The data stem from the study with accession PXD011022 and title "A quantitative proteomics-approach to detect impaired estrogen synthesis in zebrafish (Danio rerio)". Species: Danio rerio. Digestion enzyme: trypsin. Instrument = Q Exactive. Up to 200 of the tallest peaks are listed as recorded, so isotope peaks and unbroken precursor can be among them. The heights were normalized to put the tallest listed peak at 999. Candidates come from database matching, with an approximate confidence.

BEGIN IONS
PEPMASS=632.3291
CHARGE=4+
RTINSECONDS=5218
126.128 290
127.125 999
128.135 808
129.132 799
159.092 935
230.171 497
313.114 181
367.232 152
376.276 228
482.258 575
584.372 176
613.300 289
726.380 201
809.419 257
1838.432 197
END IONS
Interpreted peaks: 126.128 reporter ion | 127.125 reporter ion | 128.135 reporter ion | 129.132 reporter ion | 159.092 W immonium | 230.171 intact tag | 367.232 b1 | 376.276 y1 | 482.258 b2 | 584.372 y3 | 613.300 b3 | 726.380 b4 | 809.419 b5-H2O
Peptide matches:
1. [TMT6plex]-HDMLTWINESLQMNHAK[TMT6plex], 0.90
Formula: C105[13C]8H178N28[15N]2O31S2; Calculated monoisotopic mass: 2525.2925 Da; Precursor mass error: -2.1 ppm; Cleavages seen: 6 of 16; Organism: Danio rerio; Observed mass: 2525.287 Da; Order not fixed by the main ion series: T5-N14, H15-A16